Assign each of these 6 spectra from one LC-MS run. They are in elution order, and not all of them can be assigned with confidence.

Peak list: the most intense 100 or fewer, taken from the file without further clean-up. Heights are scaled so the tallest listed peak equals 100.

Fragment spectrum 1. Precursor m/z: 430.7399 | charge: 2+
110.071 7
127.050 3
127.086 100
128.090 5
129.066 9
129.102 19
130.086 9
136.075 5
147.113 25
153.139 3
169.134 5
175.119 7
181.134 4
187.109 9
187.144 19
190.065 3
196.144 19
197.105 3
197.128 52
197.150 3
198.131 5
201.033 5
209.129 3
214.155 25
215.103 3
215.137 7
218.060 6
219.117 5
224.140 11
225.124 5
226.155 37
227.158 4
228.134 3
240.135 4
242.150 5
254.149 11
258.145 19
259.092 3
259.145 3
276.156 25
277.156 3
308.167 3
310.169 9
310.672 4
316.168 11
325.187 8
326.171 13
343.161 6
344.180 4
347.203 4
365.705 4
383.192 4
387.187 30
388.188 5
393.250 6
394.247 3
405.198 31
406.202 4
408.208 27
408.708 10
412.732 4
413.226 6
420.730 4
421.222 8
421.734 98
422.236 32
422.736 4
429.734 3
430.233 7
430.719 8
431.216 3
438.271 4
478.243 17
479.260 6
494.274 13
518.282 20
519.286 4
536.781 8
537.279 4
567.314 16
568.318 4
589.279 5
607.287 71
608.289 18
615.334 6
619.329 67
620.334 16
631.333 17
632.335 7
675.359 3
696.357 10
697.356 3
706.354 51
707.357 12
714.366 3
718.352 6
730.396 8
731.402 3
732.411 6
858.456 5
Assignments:
129.102 y1-H2O
130.086 y1-NH3
147.113 y1
214.155 a2
224.140 b2-H2O
225.124 b2-NH3
242.150 b2
258.145 y2-H2O
276.156 y2
310.169 y5++
310.672 y5++ isotope
325.187 b3-H2O
326.171 b3-NH3
344.180 internal TIE
387.187 y3-H2O
388.188 y3-H2O isotope
405.198 y3
406.202 y3 isotope
421.734 parent-H2O++
422.236 parent-H2O++ isotope
422.736 parent-H2O++ 2nd isotope
438.271 b4-H2O
518.282 y4
519.286 y4 isotope
567.314 b5-H2O
568.318 b5-H2O isotope
619.329 y5
620.334 y5 isotope
696.357 b6-H2O
697.356 b6-H2O isotope
714.366 b6
732.411 y6
Proposed peptide: QITIEEK - 0.95
Elemental formula: C37H65N9O14
Cleavages seen: 6 of 6
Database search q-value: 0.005
Residues the ladder does not order: none

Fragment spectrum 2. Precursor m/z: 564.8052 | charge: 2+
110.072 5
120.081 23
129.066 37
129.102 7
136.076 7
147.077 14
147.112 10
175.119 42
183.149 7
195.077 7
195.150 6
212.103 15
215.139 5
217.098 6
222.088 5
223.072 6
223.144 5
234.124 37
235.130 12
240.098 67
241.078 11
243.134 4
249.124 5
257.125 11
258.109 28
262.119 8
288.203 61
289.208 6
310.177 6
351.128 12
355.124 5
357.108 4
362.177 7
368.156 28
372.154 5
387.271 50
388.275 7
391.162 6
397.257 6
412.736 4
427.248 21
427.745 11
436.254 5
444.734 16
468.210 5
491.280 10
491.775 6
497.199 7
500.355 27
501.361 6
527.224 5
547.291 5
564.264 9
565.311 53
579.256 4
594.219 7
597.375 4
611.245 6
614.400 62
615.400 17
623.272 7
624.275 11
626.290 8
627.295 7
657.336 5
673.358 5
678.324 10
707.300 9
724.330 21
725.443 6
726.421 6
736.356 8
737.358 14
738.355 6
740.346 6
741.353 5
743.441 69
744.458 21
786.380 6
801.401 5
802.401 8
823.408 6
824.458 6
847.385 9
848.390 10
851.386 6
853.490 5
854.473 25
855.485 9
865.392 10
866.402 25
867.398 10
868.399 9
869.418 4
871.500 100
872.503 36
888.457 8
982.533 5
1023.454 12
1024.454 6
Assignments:
175.119 y1
240.098 b2-H2O
257.125 internal QQ
258.109 b2
288.203 y2
289.208 y2 isotope
368.156 b3-H2O
372.154 internal QEN
387.271 y3
388.275 y3 isotope
427.248 y7-H2O++
436.254 y7++
491.280 y8-H2O++
497.199 b4-H2O
500.355 y4
501.361 y4 isotope
597.375 y5-NH3
611.245 b5-H2O
614.400 y5
615.400 y5 isotope
724.330 b6-H2O
726.421 y6-NH3
743.441 y6
853.490 y7-H2O
854.473 y7-NH3
871.500 y7
872.503 y7 isotope
982.533 y8-NH3
Proposed peptide: EQQENLVLR - 0.99
Elemental formula: C47H81N15O17
Cleavages seen: 7 of 8
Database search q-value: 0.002
Residues the ladder does not order: E1-Q2
Probable second peptide in the scan: NFELM[Oxidation]EAEK/2 at m/z 563.76, with y1 147.112, b2 262.119, b3 391.162, y5 623.272, y6 736.356, y7 865.392

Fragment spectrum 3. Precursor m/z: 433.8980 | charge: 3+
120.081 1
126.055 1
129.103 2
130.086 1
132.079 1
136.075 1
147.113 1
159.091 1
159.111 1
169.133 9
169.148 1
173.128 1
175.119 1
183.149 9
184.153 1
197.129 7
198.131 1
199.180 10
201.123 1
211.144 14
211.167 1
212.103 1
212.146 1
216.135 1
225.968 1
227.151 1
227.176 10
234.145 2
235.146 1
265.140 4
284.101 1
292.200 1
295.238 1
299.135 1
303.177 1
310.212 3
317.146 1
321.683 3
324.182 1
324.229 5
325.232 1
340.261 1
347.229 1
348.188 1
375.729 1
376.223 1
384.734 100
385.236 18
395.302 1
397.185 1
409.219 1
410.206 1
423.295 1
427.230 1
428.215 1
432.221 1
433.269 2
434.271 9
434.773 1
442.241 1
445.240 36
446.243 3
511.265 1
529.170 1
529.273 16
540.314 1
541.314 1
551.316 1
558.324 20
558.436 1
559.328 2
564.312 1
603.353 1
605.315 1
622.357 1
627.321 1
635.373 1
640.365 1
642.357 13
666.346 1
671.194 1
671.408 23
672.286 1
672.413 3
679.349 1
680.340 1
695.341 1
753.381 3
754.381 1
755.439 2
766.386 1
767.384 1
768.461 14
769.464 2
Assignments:
173.128 a2
175.119 y1
201.123 b2
265.140 y4++
303.177 y2
321.683 y5++
432.221 y3
511.265 y4-H2O
529.273 y4
642.357 y5
Proposed peptide: LSTPQMLPEQR - 0.50; or none of these - 0.50
Probable second peptide in the scan: VPLIPNSK/2 at m/z 434.27, with y1 147.113, b2 197.129, y2 234.145, b3 310.212, y3 348.188, b4 423.295, y4 445.240, y5 558.324, y6 671.408, y7 768.461

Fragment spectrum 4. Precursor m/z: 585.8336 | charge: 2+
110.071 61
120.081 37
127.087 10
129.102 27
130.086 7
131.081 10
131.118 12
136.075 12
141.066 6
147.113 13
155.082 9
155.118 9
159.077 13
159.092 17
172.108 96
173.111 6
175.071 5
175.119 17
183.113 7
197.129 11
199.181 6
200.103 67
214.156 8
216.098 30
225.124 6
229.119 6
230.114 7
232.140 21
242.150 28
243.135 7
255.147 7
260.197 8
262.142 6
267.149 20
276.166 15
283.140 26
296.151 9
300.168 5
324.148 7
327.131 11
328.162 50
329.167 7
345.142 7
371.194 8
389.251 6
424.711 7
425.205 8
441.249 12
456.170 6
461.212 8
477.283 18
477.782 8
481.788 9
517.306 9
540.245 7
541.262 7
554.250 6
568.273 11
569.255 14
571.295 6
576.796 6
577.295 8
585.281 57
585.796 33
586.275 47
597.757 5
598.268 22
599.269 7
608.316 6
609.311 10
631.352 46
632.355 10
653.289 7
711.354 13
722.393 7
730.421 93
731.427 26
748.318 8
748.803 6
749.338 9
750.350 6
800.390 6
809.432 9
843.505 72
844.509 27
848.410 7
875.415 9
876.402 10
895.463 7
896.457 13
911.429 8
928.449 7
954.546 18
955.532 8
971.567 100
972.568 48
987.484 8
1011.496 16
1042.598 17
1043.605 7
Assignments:
129.102 y1-H2O
130.086 y1-NH3
147.113 y1
172.108 a2
173.111 a2 isotope
200.103 b2
300.168 a3
328.162 b3
329.167 b3 isotope
441.249 b4
477.283 y8-H2O++
477.782 y8-H2O++ isotope
730.421 y6
731.427 y6 isotope
843.505 y7
844.509 y7 isotope
954.546 y8-NH3
971.567 y8
972.568 y8 isotope
1042.598 y9
1043.605 y9 isotope
Proposed peptide: QAQLQLDRAK - 0.55; or none of these - 0.45

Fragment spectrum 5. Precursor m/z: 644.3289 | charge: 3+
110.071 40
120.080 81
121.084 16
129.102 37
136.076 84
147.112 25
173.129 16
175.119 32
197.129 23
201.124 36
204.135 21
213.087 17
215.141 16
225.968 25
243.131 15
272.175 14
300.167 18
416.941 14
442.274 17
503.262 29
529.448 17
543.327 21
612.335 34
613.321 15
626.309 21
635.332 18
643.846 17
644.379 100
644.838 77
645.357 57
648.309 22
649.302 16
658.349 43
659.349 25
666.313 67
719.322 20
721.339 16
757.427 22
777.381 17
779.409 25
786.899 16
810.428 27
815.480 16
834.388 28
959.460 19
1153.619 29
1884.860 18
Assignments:
110.071 imm(H)
120.080 imm(F)
121.084 imm(F) isotope
175.119 y1
201.124 a2
272.175 y2
442.274 y4
543.327 y5
658.349 y6
659.349 y6 isotope
757.427 y7
959.460 b8
Proposed peptide: DIFEHGFLSQVDTGIPR - 0.90
Elemental formula: C87H131N23O27
Cleavages seen: 7 of 16
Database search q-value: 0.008
Residues the ladder does not order: D1-L8, S9-Q10, G14-I15

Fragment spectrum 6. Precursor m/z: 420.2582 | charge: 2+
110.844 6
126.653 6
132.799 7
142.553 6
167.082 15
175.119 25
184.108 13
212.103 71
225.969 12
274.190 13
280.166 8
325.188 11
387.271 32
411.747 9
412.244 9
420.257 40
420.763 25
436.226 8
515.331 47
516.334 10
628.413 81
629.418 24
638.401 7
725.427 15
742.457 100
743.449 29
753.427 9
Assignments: -
Proposed peptide: not identified

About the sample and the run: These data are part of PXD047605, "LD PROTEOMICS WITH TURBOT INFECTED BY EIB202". The biological material was derived from Scophthalmus maximus. Conditions of this sample: material: liver lipid droplets; time: 48 hours post-injection; treatment: PBS injection (control). Protease for the digest: trypsin. How were the spectra acquired? On Q Exactive HF, using HCD.